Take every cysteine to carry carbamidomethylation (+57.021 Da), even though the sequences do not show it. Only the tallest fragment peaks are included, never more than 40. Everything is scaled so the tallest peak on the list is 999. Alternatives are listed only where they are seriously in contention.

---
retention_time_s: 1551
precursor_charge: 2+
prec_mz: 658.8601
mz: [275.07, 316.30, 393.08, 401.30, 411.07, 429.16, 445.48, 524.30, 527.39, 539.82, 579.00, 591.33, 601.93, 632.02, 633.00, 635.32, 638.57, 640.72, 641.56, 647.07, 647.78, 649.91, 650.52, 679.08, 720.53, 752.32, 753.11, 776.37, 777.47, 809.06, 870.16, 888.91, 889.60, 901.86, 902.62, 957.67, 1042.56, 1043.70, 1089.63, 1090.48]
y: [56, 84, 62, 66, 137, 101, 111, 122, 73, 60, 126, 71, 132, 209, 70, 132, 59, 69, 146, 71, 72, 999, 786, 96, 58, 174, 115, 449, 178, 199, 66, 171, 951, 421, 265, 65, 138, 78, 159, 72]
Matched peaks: 411.07 -> b4-NH3; 445.48 -> y8^2+; 524.30 -> b5-NH3; 591.33 -> y5; 649.91 -> prec-H2O^2+; 776.37 -> y7; 777.47 -> y7 iso1; 889.60 -> y8; 1089.63 -> y10; 1090.48 -> y10 iso1
Top candidate: QVSLLGQESIDK - 90%
Monoisotopic mass: 1315.6983 Da
Error: +5.5 ppm
Cleavages seen: 4 of 11
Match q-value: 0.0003
Measured neutral mass: 1315.706 Da

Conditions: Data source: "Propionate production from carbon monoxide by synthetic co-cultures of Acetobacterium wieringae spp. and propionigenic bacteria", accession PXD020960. The study covers Acetobacterium wieringae and Anaerotignum neopropionicum DSM 3847. Sample details: strain: Acetobacterium wieringae strain JM + Anaerotignum neopropionicum DSM 3847; material: cell pellet; treatment: carbon monoxide with 20 mM acetate; medium: basal medium with 1 mM formate, 0.1 g/L yeast extract, 20 mM acetate, CO/N2/CO2 (50:30:20) headspace; time: day 4; extract: SDS lysate, in-gel trypsin digest; fraction: gel slice 1. Enzymatic digestion was performed using trypsin. Precursors were fragmented using CID; instrument: LTQ Orbitrap. The fragment scans are low resolution (about ±0.5 m/z).